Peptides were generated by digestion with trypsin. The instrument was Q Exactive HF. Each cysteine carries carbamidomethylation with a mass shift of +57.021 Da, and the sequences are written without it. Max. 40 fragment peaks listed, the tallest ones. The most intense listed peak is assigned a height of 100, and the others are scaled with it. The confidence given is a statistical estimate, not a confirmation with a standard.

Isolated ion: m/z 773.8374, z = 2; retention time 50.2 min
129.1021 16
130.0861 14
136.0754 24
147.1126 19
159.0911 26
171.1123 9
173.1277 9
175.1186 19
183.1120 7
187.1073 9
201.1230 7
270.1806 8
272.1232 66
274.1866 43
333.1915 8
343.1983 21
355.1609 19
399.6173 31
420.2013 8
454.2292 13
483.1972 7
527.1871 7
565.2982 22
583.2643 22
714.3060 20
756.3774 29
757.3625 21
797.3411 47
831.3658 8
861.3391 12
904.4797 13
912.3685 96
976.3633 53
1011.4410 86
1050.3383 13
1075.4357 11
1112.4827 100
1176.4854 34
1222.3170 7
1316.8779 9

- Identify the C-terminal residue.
  R, arginine.

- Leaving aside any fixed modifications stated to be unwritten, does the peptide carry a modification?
  The answer is yes: oxidation on M8.

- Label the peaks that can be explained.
  y1 +R: 175.1186
y4 +GGM: 420.2013
y5 +Y: 583.2643
y6 +M: 714.3060
y7 +M[Oxidation]: 861.3391
y8 +D: 976.3633
y9 +V: 1075.4357
y10 +T: 1176.4854
b3 +VGD: 272.1232
y7-CH4SO: 797.3411
y8-CH4SO: 912.3685
y9-CH4SO: 1011.4410
y10-CH4SO: 1112.4827
b5-H2O: 454.2292
a2: 129.1021
immonium Y: 136.0754

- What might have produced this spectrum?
  1) VGDVTVDM[Oxidation]MYGGMR (95%)